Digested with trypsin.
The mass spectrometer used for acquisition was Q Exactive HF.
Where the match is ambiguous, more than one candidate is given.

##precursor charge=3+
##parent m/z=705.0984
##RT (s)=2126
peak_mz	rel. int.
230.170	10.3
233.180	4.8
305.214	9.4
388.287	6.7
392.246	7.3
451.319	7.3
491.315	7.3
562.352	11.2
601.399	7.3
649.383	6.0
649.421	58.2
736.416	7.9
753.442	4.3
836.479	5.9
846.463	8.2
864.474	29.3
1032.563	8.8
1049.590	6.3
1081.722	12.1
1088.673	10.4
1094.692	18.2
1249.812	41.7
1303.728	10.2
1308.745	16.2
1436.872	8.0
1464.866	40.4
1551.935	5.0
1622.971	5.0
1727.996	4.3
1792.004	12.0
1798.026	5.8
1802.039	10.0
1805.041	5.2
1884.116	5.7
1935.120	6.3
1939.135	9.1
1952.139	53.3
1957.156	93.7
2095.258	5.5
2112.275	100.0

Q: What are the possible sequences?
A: [TMTpro]-SVASSQPAK[TMTpro]PTK[TMTpro]
P(correct): 99%

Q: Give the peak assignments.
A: [(305.214, "whole tag"), (392.246, "b1+"), (451.319, "y1+"), (491.315, "b2+"), (562.352, "b3+"), (601.399, "int(PAK[TMTpro])"), (649.383, "b4+"), (649.421, "y3+"), (736.416, "b5+"), (836.479, "a6+"), (846.463, "b6-H2O+"), (864.474, "b6+"), (1032.563, "b8+"), (1081.722, "y4+"), (1249.812, "y6+"), (1436.872, "a9+"), (1464.866, "b9+"), (1551.935, "y9+"), (1622.971, "y10+")]

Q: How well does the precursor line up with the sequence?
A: The theoretical value, m/z 705.0981, yields a relative error of +0.4 ppm.

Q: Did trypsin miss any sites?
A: None were missed.